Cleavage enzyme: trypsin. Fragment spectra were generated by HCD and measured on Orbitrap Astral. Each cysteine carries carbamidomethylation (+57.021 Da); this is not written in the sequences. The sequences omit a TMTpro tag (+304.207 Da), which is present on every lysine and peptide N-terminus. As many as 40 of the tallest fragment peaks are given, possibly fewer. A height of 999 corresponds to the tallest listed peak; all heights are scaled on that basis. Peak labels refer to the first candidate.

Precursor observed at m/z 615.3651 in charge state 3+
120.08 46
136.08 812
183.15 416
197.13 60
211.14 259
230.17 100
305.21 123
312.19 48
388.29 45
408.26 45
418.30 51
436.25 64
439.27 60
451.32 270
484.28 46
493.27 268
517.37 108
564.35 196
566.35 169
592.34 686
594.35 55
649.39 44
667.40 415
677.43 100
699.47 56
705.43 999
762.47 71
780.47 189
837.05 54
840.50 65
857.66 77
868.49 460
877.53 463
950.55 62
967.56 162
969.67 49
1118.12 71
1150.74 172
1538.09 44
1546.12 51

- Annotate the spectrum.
  m/z 451.32: y1
m/z 566.35: y2
m/z 667.40: y3
m/z 780.47: y4
m/z 877.53: y5
m/z 439.27: y5++
m/z 436.25: b1
m/z 493.27: b2
m/z 592.34: b3
m/z 705.43: b4
m/z 868.49: b5
m/z 967.56: b6
m/z 649.39: y3-H2O
m/z 762.47: y4-H2O
m/z 408.26: a1
m/z 564.35: a3
m/z 677.43: a4
m/z 840.50: a5
m/z 183.15: int. PL-CO
m/z 197.13: int. VP
m/z 211.14: int. PL
m/z 312.19: int. PLT
m/z 136.08: immonium Y
m/z 305.21: intact tag

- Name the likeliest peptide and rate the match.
    MGVIYVPLTDK | very strong, 99%

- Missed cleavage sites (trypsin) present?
  Zero.